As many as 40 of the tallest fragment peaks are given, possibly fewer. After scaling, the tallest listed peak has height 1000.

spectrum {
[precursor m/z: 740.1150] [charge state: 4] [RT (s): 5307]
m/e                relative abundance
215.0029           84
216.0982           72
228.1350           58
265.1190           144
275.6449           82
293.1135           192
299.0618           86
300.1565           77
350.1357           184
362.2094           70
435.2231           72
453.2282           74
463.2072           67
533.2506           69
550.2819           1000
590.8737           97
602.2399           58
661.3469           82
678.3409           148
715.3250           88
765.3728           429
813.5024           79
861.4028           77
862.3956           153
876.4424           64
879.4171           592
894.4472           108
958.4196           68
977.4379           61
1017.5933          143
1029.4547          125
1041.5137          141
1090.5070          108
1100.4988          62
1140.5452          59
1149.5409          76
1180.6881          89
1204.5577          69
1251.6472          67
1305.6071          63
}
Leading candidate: VVYEGLTGGLDFLKDDENINSQPFMR
Estimated confidence: fairly confident, 90%
Chemical formula: C131H201N33O43S
Theoretical neutral mass: 2956.4277 Da
Error: +1.1 ppm
Share of listed intensity explained: 71%
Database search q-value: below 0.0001
Source protein: Ribulose bisphosphate carboxylase large chain (rbcL, P24313)
Precursor neutral mass: 2956.431 Da
Assignments:
- internal SQ, 216.0982
- internal NI, 228.1350
- internal YE-CO, 265.1190
- y4++, 275.6449
- internal YE, 293.1135
- internal EGL, 300.1565
- internal YEG, 350.1357
- b3, 362.2094
- y3, 453.2282
- y4-NH3, 533.2506
- y4, 550.2819
- b6, 661.3469
- y5, 678.3409
- y6, 765.3728
- y7-H2O, 861.4028
- y7-NH3, 862.3956
- b9, 876.4424
- y7, 879.4171
- y17++, 1041.5137
- b21++, 1140.5452
- b12, 1251.6472

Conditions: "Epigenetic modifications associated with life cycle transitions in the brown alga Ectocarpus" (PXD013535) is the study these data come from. Source species: Ectocarpus siliculosus. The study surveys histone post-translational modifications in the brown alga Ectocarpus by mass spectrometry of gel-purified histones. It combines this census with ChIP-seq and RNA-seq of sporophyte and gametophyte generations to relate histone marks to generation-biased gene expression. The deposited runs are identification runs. Recorded for this sample: strain: Ec32; material: histones from isolated nuclei; extract: acid-extracted histones, SDS-PAGE gel band, protease digest. Protease used: trypsin. Spectra were acquired by HCD fragmentation; the instrument was Q Exactive HF-X.